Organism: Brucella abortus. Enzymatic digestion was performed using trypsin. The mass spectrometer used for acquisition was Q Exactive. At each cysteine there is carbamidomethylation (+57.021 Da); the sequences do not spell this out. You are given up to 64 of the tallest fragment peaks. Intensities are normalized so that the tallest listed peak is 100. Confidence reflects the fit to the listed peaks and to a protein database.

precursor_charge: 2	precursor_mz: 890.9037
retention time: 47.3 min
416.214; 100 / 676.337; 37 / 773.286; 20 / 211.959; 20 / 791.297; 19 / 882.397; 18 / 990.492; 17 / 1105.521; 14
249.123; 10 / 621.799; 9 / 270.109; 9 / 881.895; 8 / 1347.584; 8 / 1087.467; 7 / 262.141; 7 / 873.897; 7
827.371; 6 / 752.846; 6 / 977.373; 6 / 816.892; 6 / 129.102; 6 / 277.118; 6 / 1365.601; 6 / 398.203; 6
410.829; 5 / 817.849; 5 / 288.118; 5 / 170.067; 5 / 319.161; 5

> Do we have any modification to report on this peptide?
No.

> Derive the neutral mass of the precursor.
Using (m/z − 1.00728) × 2, the mass is 1779.793 Da.

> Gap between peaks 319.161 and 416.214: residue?
Peak-to-peak difference 97.053; matches proline (P), residue mass 97.053.

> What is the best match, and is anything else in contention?
1) EFFDHDWKPYPGDK (0.99)

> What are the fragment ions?
129.102 is y1-18; 249.123 is a2; 262.141 is y2; 270.109 is internal PGD; 277.118 is b2; 319.161 is y3; 398.203 is y4-18; 416.214 is y4; 621.799 is y10^2; 676.337 is y6; 752.846 is y12^2; 773.286 is b6-18; 791.297 is b6; 817.849 is b13^2; 881.895 is prec-18^2; 882.397 is prec-17^2; 977.373 is b7; 990.492 is y8; 1087.467 is b8-18; 1105.521 is y9; 1347.584 is b10-18; 1365.601 is b10

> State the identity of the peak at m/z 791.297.
Peak at m/z 791.297, assigned b6: the first 6 residues (EFFDHD), charge 1+.

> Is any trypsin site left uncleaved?
None.

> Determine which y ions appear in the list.
y2, y3, y4, y6, y8, y9, y10 and y12.